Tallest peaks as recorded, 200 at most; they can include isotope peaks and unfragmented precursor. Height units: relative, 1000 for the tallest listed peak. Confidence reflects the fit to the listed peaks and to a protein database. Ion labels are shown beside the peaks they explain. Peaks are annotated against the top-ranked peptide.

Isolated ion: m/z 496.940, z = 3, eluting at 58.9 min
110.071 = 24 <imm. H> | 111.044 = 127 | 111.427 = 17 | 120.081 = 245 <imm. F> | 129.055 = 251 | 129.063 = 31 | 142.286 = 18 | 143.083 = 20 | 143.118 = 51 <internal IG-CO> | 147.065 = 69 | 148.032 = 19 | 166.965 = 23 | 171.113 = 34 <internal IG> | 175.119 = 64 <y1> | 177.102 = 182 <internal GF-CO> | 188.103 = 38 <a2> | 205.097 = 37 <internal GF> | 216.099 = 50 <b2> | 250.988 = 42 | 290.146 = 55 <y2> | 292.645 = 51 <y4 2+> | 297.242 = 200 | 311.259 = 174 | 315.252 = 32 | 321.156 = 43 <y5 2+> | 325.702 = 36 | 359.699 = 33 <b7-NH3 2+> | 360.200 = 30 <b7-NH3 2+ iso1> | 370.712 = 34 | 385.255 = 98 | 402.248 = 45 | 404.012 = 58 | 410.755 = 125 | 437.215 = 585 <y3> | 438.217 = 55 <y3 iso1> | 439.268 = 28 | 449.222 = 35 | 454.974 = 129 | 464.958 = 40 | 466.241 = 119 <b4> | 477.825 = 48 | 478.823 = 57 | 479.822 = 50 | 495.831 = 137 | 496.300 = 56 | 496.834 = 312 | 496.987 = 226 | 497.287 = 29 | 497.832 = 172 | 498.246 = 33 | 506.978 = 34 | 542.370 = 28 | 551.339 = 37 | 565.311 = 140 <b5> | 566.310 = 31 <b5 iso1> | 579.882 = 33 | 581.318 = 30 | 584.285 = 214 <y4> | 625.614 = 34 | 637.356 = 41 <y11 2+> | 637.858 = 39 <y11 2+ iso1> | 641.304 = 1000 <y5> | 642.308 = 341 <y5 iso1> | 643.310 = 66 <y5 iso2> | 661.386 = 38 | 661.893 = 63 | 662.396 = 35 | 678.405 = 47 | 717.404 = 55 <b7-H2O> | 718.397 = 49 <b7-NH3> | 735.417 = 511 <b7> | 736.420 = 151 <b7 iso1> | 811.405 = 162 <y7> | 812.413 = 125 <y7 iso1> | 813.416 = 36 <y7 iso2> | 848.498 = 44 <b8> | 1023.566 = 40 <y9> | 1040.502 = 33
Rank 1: NTLHVIGIGFFDR (90%)
Modified residues: none; Intensity explained: 60%; Bond coverage: 10 of 12; Species: Homo sapiens; Observed mass: 1487.798 Da; Order taken from the database: N1-T2, L3-H4

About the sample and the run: Biological source: Homo sapiens. The peptide ions were fragmented by HCD.